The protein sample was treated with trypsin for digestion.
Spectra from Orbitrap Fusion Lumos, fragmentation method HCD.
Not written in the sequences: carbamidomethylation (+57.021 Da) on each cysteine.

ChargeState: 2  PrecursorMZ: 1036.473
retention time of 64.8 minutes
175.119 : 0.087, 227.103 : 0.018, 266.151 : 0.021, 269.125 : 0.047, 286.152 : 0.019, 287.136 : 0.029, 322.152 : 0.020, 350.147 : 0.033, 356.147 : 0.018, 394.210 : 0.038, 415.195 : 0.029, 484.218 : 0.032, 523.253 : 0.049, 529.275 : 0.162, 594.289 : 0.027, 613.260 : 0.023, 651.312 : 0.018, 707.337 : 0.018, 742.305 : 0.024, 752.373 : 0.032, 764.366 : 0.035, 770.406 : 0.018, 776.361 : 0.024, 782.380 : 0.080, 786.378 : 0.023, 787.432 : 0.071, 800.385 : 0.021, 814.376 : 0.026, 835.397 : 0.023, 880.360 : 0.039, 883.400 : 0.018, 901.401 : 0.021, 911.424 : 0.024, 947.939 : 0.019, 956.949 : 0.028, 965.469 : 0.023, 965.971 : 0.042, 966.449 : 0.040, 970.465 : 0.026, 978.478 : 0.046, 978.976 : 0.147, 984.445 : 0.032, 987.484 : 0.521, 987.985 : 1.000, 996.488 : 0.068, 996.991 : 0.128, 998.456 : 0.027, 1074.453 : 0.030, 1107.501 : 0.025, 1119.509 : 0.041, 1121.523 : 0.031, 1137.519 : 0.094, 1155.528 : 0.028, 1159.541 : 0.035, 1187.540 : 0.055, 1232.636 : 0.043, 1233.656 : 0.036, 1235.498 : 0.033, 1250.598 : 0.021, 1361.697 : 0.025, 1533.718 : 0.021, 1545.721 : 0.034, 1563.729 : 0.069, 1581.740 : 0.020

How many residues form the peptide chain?
17 residues.

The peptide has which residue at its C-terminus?
R, that is, arginine.

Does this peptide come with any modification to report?
Yes. What should be reported: phosphorylation on S4.

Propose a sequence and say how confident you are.
REES(+79.97)EEGFQIPATITER
Estimated probability: 0.99
Could also be: none

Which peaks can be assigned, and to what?
175.119 -> y1, 269.125 -> b2-NH3, 286.152 -> b2, 287.136 -> y2-NH3, 415.195 -> b3, 484.218 -> b4-H3PO4, 613.260 -> b5-H3PO4, 742.305 -> b6-H3PO4, 770.406 -> y7-NH3, 787.432 -> y7, 987.484 -> precursor-H3PO4++, 987.985 -> precursor-H3PO4++ 13C, 1074.453 -> b9-H3PO4, 1187.540 -> b10-H3PO4, 1361.697 -> y12

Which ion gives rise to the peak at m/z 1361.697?
Assignment for m/z 1361.697: y12, i.e. the last 12 residues (EGFQIPATITER), charge 1+.

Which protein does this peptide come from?
Serine/threonine-protein kinase DCLK1 (Dclk1, Q9JLM8), residues 389 to 405.

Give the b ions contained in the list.
b2 and b3.